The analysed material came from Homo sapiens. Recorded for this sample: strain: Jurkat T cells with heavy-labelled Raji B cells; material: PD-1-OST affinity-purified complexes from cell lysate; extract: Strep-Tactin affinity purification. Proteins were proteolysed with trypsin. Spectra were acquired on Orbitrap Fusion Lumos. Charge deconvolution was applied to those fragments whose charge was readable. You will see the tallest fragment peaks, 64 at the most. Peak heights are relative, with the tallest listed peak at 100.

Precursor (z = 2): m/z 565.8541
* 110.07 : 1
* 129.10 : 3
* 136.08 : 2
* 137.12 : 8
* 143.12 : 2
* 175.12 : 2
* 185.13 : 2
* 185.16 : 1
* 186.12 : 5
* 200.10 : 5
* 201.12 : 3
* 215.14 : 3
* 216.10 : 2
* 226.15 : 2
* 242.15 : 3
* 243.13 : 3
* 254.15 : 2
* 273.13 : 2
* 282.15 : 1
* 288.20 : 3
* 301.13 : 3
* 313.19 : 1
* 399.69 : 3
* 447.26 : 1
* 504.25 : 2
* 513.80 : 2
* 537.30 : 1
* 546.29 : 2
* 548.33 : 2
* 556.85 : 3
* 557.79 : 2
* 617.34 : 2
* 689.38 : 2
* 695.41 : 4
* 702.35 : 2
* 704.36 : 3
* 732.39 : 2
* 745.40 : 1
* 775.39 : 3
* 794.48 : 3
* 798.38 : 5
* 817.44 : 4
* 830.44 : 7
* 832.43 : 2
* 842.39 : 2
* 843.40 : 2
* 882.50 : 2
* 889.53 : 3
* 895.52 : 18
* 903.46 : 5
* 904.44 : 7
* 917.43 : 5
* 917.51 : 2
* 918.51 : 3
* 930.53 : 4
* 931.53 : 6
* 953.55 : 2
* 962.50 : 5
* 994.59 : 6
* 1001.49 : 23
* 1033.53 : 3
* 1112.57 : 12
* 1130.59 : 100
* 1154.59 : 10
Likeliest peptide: K[Label:13C(6)15N(2)]VTVNVLSPR[Label:13C(6)15N(4)]
Match confidence: likely
Close rivals: nothing close
Marked peaks: y1 +R[Label:13C(6)15N(4)] 185.13 | y6 695.41 | y7 +V 794.48 | y8 +T 895.52 | y9 +V 994.59 | precursor-H2O 2+ 556.85